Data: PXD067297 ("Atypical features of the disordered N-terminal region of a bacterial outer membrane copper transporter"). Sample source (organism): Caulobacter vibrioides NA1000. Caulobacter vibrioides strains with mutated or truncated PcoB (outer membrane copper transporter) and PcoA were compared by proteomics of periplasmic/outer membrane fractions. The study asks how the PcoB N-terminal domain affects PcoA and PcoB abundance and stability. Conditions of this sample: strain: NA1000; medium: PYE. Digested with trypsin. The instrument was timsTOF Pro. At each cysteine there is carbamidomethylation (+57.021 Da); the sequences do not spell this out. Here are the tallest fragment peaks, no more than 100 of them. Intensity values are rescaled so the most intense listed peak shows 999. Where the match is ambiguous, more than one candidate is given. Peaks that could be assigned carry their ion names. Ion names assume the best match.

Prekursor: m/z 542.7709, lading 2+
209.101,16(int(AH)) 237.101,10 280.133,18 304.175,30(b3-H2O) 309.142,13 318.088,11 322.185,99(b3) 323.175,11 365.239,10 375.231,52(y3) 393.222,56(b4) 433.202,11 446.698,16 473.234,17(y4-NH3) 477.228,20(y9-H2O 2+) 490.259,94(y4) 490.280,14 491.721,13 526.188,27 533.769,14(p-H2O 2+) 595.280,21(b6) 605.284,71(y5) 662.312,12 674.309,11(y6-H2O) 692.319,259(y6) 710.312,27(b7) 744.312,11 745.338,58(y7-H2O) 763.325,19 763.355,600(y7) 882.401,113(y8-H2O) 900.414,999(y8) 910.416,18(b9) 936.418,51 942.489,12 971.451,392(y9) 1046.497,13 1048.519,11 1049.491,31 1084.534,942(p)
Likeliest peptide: IAHASDDLSR, 99%
Precursor mass error: -3.4 ppm; Explained intensity: 93%; Taxon: Caulobacter vibrioides; Cleavage: one end was not made by the enzyme; Residues whose order the peaks leave open: L8-S9